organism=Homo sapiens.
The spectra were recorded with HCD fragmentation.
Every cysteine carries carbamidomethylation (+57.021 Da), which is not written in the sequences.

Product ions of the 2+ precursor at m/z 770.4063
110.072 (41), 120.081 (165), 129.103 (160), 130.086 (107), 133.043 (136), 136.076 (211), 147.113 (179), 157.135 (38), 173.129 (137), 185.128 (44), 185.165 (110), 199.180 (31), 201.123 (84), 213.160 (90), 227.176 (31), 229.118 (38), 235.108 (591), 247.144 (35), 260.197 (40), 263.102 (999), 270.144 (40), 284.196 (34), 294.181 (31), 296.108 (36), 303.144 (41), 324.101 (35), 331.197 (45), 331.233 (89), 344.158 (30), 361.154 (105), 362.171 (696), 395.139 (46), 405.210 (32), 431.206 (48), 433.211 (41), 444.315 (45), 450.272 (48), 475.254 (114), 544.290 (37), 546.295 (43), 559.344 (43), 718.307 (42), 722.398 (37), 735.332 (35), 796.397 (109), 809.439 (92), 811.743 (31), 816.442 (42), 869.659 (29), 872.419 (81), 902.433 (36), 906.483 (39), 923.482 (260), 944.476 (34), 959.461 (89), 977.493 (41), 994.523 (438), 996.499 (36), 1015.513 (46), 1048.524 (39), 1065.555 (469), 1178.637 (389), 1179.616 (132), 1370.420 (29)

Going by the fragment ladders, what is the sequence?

The precursor is at m/z 770.4063, its charge is 2+, and its neutral mass is 1538.798 Da.

y ions read from the C-terminal end; the starting point is water plus a proton (19.018):
y1 147.113: +128.095 = K
y2 260.197: +113.084 = L/I
y3 331.233: +71.036 = A
y4 444.315: +113.082 = L/I
y5 559.344: +115.029 = D
y7 809.439: +250.095 = a gap that could be S + Y
y8 923.482: +114.043 = N
y9 994.523: +71.041 = A
y10 1065.555: +71.032 = A
y11 1178.637: +113.082 = L/I
Whole peptide (MH+) minus the last y ion: 361.17 = a gap of unknown composition

b series | from N-terminus | start H+ (1.007):
b2 263.102: +262.095 = a gap that could be D + F, or M + M
b3 362.171: +99.069 = V
b4 475.254: +113.083 = L/I
b5 546.295: +71.041 = A

These steps get as far as [gap 262.095]VLAAN[gap 250.095]DLALK, leaving the gaps open. Mass does not tell L from I, so L stands for either.

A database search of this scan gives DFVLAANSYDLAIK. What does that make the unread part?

DF weighs 262.095, for the gap of 262.095.
SY weighs 250.095, for the gap of 250.095.
Whole peptide: calculated 1538.798 Da, measured 1538.798.

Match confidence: 99%
Fragment matches: 120.08 imm(F), 129.10 y1-H2O, 130.09 y1-NH3, 136.08 imm(Y), 147.11 y1, 157.14 int. LA-CO, 185.13 int. LA, 185.17 int. VL-CO, 201.12 int. DL-CO, 213.16 int. VL, 229.12 int. DL, 235.11 a2, 247.14 int. FV, 260.20 y2, 263.10 b2, 284.20 int. VLA, 331.23 y3, 344.16 b3-H2O, 362.17 b3, 444.32 y4, 475.25 b4, 546.30 b5, 559.34 y5, 809.44 y7, 923.48 y8, 977.49 y9-NH3, 994.52 y9, 1048.52 y10-NH3, 1065.56 y10, 1178.64 y11